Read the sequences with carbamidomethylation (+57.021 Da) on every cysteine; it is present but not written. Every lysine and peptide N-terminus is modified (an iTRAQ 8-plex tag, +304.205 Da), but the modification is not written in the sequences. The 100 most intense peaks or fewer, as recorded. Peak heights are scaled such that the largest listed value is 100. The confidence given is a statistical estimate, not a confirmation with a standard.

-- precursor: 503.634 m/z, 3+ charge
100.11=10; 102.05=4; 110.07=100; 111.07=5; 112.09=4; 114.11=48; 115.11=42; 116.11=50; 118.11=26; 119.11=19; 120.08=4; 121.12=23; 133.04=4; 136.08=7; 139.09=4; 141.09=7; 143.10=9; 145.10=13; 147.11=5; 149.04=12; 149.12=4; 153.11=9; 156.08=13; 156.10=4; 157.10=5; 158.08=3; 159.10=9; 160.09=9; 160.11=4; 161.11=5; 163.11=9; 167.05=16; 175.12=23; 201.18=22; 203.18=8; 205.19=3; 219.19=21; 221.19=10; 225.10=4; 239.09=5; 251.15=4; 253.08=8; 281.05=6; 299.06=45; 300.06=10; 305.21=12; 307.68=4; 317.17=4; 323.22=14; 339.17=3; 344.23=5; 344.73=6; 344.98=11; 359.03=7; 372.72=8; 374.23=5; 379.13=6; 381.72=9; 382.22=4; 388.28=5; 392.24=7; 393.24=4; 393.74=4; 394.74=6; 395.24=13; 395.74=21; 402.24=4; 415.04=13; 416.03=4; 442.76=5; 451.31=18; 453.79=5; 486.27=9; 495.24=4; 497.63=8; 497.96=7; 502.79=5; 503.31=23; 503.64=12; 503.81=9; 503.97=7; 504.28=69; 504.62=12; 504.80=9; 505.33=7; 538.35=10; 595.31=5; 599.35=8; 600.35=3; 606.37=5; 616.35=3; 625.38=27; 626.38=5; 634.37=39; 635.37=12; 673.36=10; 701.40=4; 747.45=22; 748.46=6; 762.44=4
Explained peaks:
* 451.31 = y1 +K
* 538.35 = y2 +S
* 625.38 = y3 +S
* 762.44 = y4 +H
* 381.72 = y4²⁺
* 392.24 = b1 +S
* 505.33 = b2 +L
* 634.37 = b3 +E
* 747.45 = b4 +I
* 442.76 = b5²⁺ +H
* 486.27 = b6²⁺ +S
* 372.72 = y4-H2O²⁺
* 616.35 = b3-H2O
* 606.37 = a3
* 497.63 = precursor-H2O³⁺
* 503.64 = precursor³⁺
* 102.05 = immonium E
* 110.07 = immonium H
* 305.21 = tag ion
* 114.11 = reporter ion
* 115.11 = reporter ion
* 116.11 = reporter ion
* 118.11 = reporter ion
* 119.11 = reporter ion
* 121.12 = reporter ion
* 111.07 = immonium H 13C
* 382.22 = y4²⁺ 13C
* 497.96 = precursor-H2O³⁺ 13C
* 503.97 = precursor³⁺ 13C
* 626.38 = y3 13C
* 635.37 = b3 13C
* 748.46 = b4 13C
Proposed peptide: SLEIHSSK (very strong)
Mods: only the fixed ones
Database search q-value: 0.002

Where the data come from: Source species: Penaeus vannamei. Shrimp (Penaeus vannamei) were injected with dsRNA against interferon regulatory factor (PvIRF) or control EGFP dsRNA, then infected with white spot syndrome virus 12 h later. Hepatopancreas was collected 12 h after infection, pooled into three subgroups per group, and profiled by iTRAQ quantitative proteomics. Digestion was done with trypsin. Mass spectrometer: Q Exactive HF.